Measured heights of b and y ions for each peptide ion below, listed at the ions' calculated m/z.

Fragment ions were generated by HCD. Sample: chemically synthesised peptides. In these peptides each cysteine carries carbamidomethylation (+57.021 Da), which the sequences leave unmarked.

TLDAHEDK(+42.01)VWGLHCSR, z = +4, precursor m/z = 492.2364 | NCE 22
215.1390	90 "b2"
458.2163	30 "y7++"
507.7505	20 "y8++"
522.5807	50 "y12+++"
546.2598	50 "y13+++"
559.2405	10 "y4"
584.6021	999 "y14+++"
622.2968	180 "y15+++"
650.3168	10 "y10++"
714.8381	10 "y11++"

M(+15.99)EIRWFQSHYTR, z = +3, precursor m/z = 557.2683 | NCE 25
288.6481	333 "y4++"
439.2299	666 "y3"
576.2889	666 "y4"
663.3209	999 "y5"
697.3598	666 "y10++"
761.8811	333 "y11++"

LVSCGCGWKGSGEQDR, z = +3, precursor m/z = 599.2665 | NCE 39
175.1190	400 "y1"
213.1598	180 "b2"
290.1459	30 "y2"
418.2045	140 "y3"
438.7121	60 "y8++"
560.2625	60 "y10++"
604.2686	130 "y5"
640.2778	70 "y11++"
668.7886	140 "y12++"
691.3005	160 "y6"
748.3220	999 "y7"
748.8039	110 "y13++"
792.3199	240 "y14++"
841.8541	50 "y15++"
876.4170	460 "y8"
1062.4963	110 "y9"
1119.5178	210 "y10"
1279.5485	40 "y11"
1336.5698	130 "y12"

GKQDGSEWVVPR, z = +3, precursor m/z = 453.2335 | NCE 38
136.5895	10 "y2++"
175.1190	400 "y1"
186.1237	140 "b2"
272.1717	659 "y2"
314.1823	60 "b3"
371.2401	719 "y3"
429.2092	60 "b4"
470.3085	999 "y4"
486.2307	30 "b5"
573.2627	40 "b6"
656.3879	290 "y5"
702.3053	70 "b7"
785.4304	20 "y6"
888.3846	30 "b8"

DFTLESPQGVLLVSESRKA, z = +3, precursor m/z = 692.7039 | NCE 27
218.1499	20 "y2"
263.1026	240 "b2"
364.1503	270 "b3"
461.2831	20 "y4"
477.2344	30 "b4"
501.8008	20 "y9++"
579.8457	20 "y11++"
590.3256	20 "y5"
606.2770	40 "b5"
643.8750	20 "y12++"
677.3577	120 "y6"
692.4014	819 "y13++"
735.9174	749 "y14++"
776.4261	90 "y7"
800.4387	999 "y15++"
856.9807	539 "y16++"
889.5101	70 "y8"
907.5045	500 "y17++"
1002.5942	70 "y9"
1101.6626	10 "y10"
1158.6841	30 "y11"

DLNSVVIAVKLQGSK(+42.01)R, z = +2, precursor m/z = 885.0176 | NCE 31
175.1190	120 "y1"
229.1183	90 "b2"
343.1612	220 "b3"
430.1932	310 "b4"
489.2780	110 "y4"
529.2617	100 "b5"
617.3365	130 "y5"
620.8904	90 "y11++"
628.3301	220 "b6"
730.4206	360 "y6"
827.5042	70 "y15++"
858.5156	599 "y7"
957.5840	490 "y8"
1028.6211	989 "y9"
1141.7052	999 "y10"
1240.7736	999 "y11"
1339.8420	110 "y12"

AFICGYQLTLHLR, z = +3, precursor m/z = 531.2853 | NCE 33
175.1190	190 "y1"
213.1346	30 "y3++"
219.1128	749 "b2"
269.6766	20 "y4++"
288.2030	220 "y2"
320.2005	30 "y5++"
332.1969	80 "b3"
376.7425	30 "y6++"
425.2619	400 "y3"
440.7718	60 "y7++"
522.3035	100 "y8++"
538.3460	370 "y4"
549.2490	10 "b5"
550.8142	310 "y9++"
630.8295	999 "y10++"
639.3937	759 "y5"
687.3715	270 "y11++"
712.3123	10 "b6"
752.4777	649 "y6"
880.5363	470 "y7"
1043.5996	130 "y8"
1100.6211	400 "y9"
1260.6517	60 "y10"

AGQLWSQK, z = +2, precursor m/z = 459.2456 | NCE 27
129.0659	303 "b2"
147.1128	278 "y1"
257.1244	632 "b3"
275.1714	76 "y2"
362.2034	645 "y3"
370.2085	114 "b4"
395.2163	76 "y6++"
423.7271	25 "y7++"
548.2827	999 "y4"
556.2878	89 "b5"
661.3668	923 "y5"
789.4254	139 "y6"
846.4468	266 "y7"